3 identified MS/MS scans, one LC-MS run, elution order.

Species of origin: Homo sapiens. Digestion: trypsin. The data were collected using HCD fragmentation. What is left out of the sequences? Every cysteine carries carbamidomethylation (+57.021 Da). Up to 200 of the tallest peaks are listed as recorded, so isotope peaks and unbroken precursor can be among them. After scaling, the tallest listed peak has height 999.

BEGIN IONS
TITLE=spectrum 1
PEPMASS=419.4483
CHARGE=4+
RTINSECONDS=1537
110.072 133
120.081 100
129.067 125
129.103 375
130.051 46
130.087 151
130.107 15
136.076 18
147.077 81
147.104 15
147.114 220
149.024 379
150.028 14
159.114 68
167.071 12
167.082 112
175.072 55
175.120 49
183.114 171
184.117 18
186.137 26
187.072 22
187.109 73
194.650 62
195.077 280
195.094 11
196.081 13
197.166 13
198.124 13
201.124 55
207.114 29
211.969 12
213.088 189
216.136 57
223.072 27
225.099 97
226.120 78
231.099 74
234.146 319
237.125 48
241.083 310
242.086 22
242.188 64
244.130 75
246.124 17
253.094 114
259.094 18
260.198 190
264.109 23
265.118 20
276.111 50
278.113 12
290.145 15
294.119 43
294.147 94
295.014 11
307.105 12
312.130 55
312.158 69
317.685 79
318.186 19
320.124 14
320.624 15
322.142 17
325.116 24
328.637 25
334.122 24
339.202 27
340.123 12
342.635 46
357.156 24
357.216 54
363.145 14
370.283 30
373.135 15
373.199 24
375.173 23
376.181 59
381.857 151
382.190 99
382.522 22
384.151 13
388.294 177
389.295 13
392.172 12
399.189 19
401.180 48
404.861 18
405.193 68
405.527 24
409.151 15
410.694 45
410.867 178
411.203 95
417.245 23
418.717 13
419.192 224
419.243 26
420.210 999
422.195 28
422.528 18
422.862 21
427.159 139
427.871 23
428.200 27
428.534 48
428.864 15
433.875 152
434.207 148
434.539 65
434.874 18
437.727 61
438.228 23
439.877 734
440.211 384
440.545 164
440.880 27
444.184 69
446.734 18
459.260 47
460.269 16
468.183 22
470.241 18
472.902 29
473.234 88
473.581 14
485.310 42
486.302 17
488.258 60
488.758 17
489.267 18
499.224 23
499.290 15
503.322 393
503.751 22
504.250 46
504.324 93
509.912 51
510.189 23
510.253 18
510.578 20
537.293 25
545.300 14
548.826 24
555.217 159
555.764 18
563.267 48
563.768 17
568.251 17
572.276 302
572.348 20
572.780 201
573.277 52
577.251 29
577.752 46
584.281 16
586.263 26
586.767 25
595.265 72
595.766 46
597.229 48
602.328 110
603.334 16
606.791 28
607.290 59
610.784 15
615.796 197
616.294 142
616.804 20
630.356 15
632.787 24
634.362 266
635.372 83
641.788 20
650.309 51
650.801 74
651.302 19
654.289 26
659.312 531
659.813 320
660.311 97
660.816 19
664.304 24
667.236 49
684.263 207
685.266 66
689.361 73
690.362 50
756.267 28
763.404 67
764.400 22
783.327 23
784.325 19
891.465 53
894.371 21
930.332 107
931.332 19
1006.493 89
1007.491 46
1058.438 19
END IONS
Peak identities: y1 at 147.114, y2 at 260.198, y3 at 388.294, y3²⁺ at 194.650, y4 at 503.322, y5 at 634.362, y5²⁺ at 317.685, y6 at 763.404, y7 at 891.465, y8 at 1006.493, y8²⁺ at 503.751, y9²⁺ at 572.276, y9³⁺ at 381.857, y10²⁺ at 615.796, y10³⁺ at 410.867, y11²⁺ at 659.312, y11³⁺ at 439.877, y12³⁺ at 472.902, b2 at 259.094, y1-H2O at 129.103, y1-NH3 at 130.087, y2-H2O at 242.188, y3-H2O at 370.283, y3-NH3²⁺ at 186.137, y4-H2O at 485.310, y6-H2O²⁺ at 373.199, y7-NH3²⁺ at 437.727, y10-H2O²⁺ at 606.791, y11-H2O²⁺ at 650.309, y11-NH3²⁺ at 650.801, b2-H2O at 241.083, b8-H2O at 894.371, a2 at 231.099, internal-SS-CO at 147.077, internal-VS-CO at 159.114, internal-SS at 175.072, internal-VS at 187.109, internal-DK-CO at 216.136, internal-SH at 225.099, internal-DK at 244.130, internal-HD at 253.094, internal-SSH-H2O at 294.119, internal-SSH at 312.130, internal-DKL at 357.216, internal-DQE at 373.135, internal-MDK at 375.173, internal-VSSH at 411.203, internal-SSHD at 427.159, internal-SHDQ at 468.183, internal-MDKL at 488.258, immonium H at 110.072, y1-H2O isotope at 130.107, b2-H2O isotope at 242.086, y5²⁺ isotope at 318.186, y9³⁺ isotope at 382.190, y9³⁺ 2nd isotope at 382.522, y3 isotope at 389.295, y7-NH3²⁺ isotope at 438.228, y11³⁺ isotope at 440.211, y11³⁺ 2nd isotope at 440.545, y11³⁺ 3rd isotope at 440.880, y4 isotope at 504.324, y9²⁺ isotope at 572.780, y9²⁺ 2nd isotope at 573.277, y10²⁺ isotope at 616.294, y5 isotope at 635.372, y11-NH3²⁺ isotope at 651.302, y11²⁺ isotope at 659.813, y11²⁺ 2nd isotope at 660.311, y11²⁺ 3rd isotope at 660.816, y8 isotope at 1007.491
Candidate: EEVSSHDQEMDKLK
ID confidence: 99%
Calculated monoisotopic mass: 1673.7567 Da

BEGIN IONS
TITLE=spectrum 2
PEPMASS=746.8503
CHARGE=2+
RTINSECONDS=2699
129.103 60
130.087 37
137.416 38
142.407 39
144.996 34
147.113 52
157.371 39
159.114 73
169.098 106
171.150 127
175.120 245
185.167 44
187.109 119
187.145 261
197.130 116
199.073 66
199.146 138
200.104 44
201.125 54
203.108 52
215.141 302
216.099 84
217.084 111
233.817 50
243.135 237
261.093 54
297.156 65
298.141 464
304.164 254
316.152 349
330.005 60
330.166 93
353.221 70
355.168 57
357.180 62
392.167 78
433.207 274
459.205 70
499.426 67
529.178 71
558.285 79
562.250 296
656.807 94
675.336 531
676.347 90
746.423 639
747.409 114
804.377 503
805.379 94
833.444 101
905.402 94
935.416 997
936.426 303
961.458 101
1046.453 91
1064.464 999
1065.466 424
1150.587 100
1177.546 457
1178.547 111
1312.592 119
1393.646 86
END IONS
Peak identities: y1 at 175.120, y2 at 304.164, y3 at 433.207, y4 at 562.250, y5 at 675.336, y6 at 804.377, y7 at 935.416, y8 at 1064.464, y9 at 1177.546, b2 at 187.109, b3 at 316.152, b5 at 558.285, y7-H2O²⁺ at 459.205, y8-H2O at 1046.453, b2-H2O at 169.098, b3-H2O at 298.141, a2 at 159.114, internal-SQ[Deamidated]-H2O at 199.073, internal-Q[Deamidated]L-CO at 215.141, internal-SQ[Deamidated] at 217.084, internal-Q[Deamidated]L at 243.135, internal-EM at 261.093, internal-SQ[Deamidated]L at 330.166, y6 isotope at 805.379, y7 isotope at 936.426, y8 isotope at 1065.466, y9 isotope at 1178.547
Candidate: VSQ[Deamidated]LEMELEEER
ID confidence: 99%
Calculated monoisotopic mass: 1491.6763 Da

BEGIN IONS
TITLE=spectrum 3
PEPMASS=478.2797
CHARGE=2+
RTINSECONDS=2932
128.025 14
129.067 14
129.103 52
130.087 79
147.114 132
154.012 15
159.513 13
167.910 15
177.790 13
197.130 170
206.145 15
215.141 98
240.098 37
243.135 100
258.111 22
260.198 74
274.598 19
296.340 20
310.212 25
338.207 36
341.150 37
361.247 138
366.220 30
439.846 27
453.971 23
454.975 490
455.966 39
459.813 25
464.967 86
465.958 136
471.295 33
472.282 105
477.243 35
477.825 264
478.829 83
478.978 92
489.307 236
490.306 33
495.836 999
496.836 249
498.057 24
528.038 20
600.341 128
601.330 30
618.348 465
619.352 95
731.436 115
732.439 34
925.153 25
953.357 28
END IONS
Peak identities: y1 at 147.114, y2 at 260.198, y3 at 361.247, y4 at 489.307, y5 at 618.348, y6 at 731.436, y6²⁺ at 366.220, b3 at 338.207, y1-H2O at 129.103, y1-NH3 at 130.087, y4-H2O at 471.295, y4-NH3 at 472.282, y5-H2O at 600.341, y5-NH3 at 601.330, a2 at 197.130, a3 at 310.212, internal-TL at 215.141, internal-EQ-H2O at 240.098, internal-LE at 243.135, internal-EQ at 258.111, y4 isotope at 490.306, y5 isotope at 619.352, y6 isotope at 732.439
Candidate: [Gln->pyro-Glu]-QLLEQTLK
ID confidence: 99%
Calculated monoisotopic mass: 954.5386 Da